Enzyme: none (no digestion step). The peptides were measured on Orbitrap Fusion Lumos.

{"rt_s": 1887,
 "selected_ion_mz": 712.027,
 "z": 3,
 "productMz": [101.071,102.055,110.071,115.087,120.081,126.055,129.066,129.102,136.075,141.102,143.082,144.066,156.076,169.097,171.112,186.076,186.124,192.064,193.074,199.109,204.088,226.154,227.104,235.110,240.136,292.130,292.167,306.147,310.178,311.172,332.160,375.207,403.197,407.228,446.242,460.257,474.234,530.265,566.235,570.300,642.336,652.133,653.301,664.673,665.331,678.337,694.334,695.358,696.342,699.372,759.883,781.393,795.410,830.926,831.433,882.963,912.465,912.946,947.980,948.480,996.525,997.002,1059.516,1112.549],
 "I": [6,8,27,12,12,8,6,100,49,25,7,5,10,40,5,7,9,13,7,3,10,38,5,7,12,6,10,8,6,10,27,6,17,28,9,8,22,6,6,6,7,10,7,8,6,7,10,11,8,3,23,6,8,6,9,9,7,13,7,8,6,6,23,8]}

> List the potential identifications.
1. AAPAYAAPAYKPAYSAYPKY	confident

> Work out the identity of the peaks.
y2 310.178
y3 407.228
y4 570.300
y9 1059.516
y9++ 530.265
y13++ 759.883
y14++ 795.410
y15++ 830.926
y16++ 912.465
y17++ 947.980
y18+++ 664.673
b2 143.082
b3 240.136
b4 311.172
b5 474.234
b18++ 912.946
y2-H2O 292.167
b8-H2O 695.358
a2 115.087
a5 446.242
internal AYA 306.147
internal PAY 332.160
internal APAY 403.197
internal PAYK 460.257
internal PAYSAY 653.301
imm Y 136.075
y15++ isotope 831.433
y17++ isotope 948.480